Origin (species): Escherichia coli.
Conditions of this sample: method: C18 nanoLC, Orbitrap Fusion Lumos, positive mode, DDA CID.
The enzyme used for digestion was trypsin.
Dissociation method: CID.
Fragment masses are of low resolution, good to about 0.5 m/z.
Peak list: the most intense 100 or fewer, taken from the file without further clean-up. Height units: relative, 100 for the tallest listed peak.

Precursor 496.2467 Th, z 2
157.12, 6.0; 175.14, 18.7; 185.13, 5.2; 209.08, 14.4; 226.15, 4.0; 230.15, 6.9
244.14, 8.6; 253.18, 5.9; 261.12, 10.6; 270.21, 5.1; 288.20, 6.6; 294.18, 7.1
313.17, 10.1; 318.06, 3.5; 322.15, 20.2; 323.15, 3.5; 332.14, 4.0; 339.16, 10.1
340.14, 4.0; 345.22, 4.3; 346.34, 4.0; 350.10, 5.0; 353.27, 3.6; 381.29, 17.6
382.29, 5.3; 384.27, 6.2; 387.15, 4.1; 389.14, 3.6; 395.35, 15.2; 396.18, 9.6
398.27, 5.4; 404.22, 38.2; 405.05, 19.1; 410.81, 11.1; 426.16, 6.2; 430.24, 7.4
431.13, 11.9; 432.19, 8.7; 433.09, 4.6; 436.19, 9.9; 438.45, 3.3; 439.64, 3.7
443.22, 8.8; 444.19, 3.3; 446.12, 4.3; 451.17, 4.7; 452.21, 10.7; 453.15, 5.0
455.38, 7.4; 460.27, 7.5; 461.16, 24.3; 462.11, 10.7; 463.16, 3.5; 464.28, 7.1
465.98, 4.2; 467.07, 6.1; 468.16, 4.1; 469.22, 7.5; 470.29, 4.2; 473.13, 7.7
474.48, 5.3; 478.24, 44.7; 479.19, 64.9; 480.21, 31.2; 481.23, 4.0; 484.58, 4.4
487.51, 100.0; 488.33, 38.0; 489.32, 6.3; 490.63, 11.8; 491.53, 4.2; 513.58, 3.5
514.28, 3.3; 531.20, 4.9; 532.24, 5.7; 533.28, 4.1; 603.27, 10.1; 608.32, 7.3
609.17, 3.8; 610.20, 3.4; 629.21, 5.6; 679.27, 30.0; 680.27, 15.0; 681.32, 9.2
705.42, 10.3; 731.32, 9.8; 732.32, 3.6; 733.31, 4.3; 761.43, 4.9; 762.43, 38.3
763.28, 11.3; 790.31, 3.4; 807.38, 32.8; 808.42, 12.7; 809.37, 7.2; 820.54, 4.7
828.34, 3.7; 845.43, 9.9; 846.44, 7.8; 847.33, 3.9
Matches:
1) ALQAM(ox)EANK, probability 0.99
Modified residues: oxidation on M5; Formula: C40H70N12O15S; Calculated mass: 990.4804 Da; Error: -1.6 ppm; Intensity explained: 33%; Cleavages seen: 7 of 8; From protein: Beta-barrel assembly-enhancing protease (bepA, Q8XAD2); Location: 316-324; Organism: Escherichia coli
Fragment matches:
157.12: a2
185.13: b2
244.14: y2-NH3
261.12: y2
313.17: b3
332.14: y3
384.27: b4
404.22: y7(2+)
443.22: y4-H2O
461.16: y4
487.51: precursor-H2O(2+)
514.28: b5-NH3
531.20: b5
608.32: y5
609.17: y5 iso1
679.27: y6
680.27: y6 iso1
731.32: b7
732.32: b7 iso1
790.31: y7-NH3
807.38: y7
808.42: y7 iso1
828.34: b8-NH3
845.43: b8